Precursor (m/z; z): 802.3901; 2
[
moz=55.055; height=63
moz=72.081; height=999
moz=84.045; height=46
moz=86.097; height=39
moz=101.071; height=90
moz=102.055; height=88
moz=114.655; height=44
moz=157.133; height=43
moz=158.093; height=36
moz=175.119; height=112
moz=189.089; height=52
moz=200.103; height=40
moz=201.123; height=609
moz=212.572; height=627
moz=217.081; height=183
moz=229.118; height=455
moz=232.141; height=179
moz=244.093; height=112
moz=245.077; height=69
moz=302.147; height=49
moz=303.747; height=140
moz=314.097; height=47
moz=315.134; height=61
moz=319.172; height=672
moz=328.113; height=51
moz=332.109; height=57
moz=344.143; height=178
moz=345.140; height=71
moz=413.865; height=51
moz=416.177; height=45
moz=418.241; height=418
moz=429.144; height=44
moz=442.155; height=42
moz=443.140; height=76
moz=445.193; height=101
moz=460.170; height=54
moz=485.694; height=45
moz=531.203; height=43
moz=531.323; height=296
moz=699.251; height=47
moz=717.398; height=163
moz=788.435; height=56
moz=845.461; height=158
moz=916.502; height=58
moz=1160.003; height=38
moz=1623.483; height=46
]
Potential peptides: {"VEDTDQAGAWLVSGR": 0.99}
Modifications: none | Chemical formula: C68H106N20O25 | Error: +1.2 ppm | Matched intensity: 79% | Bonds covered: 12 of 14 | Protein: Large ribosomal subunit assembly factor BipA (bipA, A0A3F3H0F6) | Species: Fructobacillus tropaeoli
Peak assignments: 72.081 is imm. V | 319.172 is y3 | 201.123 is a2 | 229.118 is b2 | 418.241 is y4 | 531.323 is y5 | 217.081 is int DT | 232.141 is y2 | 344.143 is b3 | 717.398 is y6 | 845.461 is y8 | 244.093 is int DQ | 175.119 is y1 | 445.193 is b4 | 101.071 is imm. Q | 102.055 is imm. E | 345.140 is int TDQ | 245.077 is int ED | 916.502 is y9 | 332.109 is int DTD | 788.435 is y7 | 460.170 is int DTDQ | 189.089 is int DT-CO | 302.147 is y3-NH3 | 314.097 is int DTD-H2O | 84.045 is imm. E-H2O | 416.177 is int TDQA | 200.103 is int QA | 86.097 is imm. L/I | 158.093 is y1-NH3

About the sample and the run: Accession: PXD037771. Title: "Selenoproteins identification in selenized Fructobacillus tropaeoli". Species: Fructobacillus tropaeoli. Sample details: strain: CRL 2034; material: cell-free extract; medium: MRSf; time: 24 h growth; extract: size-exclusion chromatography selenium peak fraction, trypsin digest. Digestion: trypsin. The peptide ions were fragmented by HCD; the mass spectrometer was Q Exactive HF.